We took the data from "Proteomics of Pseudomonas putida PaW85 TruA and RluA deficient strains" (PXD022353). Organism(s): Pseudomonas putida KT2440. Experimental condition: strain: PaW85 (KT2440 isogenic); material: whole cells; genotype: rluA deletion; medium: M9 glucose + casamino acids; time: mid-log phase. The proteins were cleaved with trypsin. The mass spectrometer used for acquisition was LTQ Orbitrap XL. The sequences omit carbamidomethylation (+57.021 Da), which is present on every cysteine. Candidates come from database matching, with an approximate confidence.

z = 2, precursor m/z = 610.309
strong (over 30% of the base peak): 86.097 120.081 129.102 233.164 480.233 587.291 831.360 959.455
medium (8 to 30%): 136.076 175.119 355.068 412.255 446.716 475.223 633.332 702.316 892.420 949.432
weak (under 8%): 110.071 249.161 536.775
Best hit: FLKEDPWER
Reliability: confident
Mods: none
Calculated monoisotopic mass: 1218.6033 Da
Share of listed intensity explained: 65%
Cleavages seen: 6 of 8
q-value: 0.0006
From protein: Pyruvate carboxylase subunit B (pycB, Q88C37)
Precursor neutral mass: 1218.603 Da
Residues whose order the peaks leave open: P6-E8
Annotation: 86.097 imm(L/I) | 587.291 y4 | 480.233 y7^2+ | 233.164 a2 | 120.081 imm(F) | 831.360 y6 | 959.455 y7 | 175.119 y1 | 633.332 b5 | 702.316 y5 | 536.775 y8^2+